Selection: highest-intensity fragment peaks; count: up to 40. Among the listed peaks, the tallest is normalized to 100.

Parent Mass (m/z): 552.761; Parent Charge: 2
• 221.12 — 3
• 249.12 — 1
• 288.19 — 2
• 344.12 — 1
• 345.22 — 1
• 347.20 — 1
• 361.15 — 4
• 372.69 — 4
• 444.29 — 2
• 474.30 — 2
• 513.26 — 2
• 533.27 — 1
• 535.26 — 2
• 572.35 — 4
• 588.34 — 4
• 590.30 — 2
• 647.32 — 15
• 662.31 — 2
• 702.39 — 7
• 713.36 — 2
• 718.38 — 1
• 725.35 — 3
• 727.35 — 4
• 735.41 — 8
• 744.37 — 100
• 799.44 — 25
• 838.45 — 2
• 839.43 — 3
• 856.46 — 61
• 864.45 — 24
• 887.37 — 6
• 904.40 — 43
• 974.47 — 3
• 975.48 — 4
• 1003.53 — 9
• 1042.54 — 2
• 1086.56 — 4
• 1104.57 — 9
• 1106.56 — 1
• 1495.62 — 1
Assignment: SLC[Carbamidomethyl]PGGWTAR 0.99
PTMs: carbamidomethylation on C3
Formula: C47H73N15O14S
Theoretical neutral mass: 1103.5182 Da
Protein's organism: Periconia digitata
Order taken from the database: S1-L2, G6-W7, T8-R10
Annotation: y3 = 347.20 | y5 = 590.30 | y6 = 647.32 | y7 = 744.37 | y7^2+ = 372.69 | y8 = 904.40 | b3 = 361.15 | y7-NH3 = 727.35 | y8-NH3 = 887.37
Apparently also in the isolation window: TFGPNNSVLR/2 at m/z 552.79, with y4 = 474.30 | y5 = 588.34 | y6 = 702.39 | y7 = 799.44 | y8 = 856.46 | y9 = 1003.53

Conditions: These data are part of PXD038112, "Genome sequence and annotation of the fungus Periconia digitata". The sample analysed here came from Periconia digitata. Conditions of this sample: strain: Y3 (CNCM I-4278); material: mycelium. The digestion used trypsin. Measured on timsTOF Pro.